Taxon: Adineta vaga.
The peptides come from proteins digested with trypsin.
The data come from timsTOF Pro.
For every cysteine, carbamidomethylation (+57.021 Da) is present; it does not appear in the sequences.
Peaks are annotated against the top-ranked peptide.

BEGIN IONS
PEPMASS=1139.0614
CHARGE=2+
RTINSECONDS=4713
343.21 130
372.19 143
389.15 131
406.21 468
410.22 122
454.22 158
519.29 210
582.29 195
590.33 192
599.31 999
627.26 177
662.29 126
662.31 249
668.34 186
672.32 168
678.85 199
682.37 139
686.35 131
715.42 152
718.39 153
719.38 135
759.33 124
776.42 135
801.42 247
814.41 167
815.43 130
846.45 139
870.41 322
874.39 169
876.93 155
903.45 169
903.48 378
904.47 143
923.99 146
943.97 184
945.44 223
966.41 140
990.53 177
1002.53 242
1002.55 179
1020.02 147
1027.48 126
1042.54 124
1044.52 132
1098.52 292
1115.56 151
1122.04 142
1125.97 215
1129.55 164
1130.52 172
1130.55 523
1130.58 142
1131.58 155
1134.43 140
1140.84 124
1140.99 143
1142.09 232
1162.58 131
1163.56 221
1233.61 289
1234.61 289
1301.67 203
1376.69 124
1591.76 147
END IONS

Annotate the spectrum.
{"b4": 372.19, "y4": 406.21, "y5": 519.29, "b6-NH3": 582.29, "y6": 590.33, "b6": 599.31, "b7-H2O": 668.34, "b7": 686.35, "y7": 718.39, "b8": 814.41, "y8": 846.45, "y9": 903.45, "b9": 945.44, "y10": 1002.53, "b10-NH3": 1027.48, "b10": 1044.52, "b11-NH3": 1098.52, "b11": 1115.56, "p-NH3(2+)": 1130.55, "y11": 1162.58, "y12": 1233.61, "y12 M+1": 1234.61, "y15": 1591.76}

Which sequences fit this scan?
GSNINISQMVACVGQQAISGSR - 99%

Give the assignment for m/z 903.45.
It is y9 at m/z 903.45: the last 9 residues (GQQAISGSR), charge 1+.

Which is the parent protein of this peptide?
DNA-directed RNA polymerase subunit (EDS130_LOCUS8800, A0A813YA48, Adineta ricciae), residues 789 to 810; it is shared, with other genes numbering 6.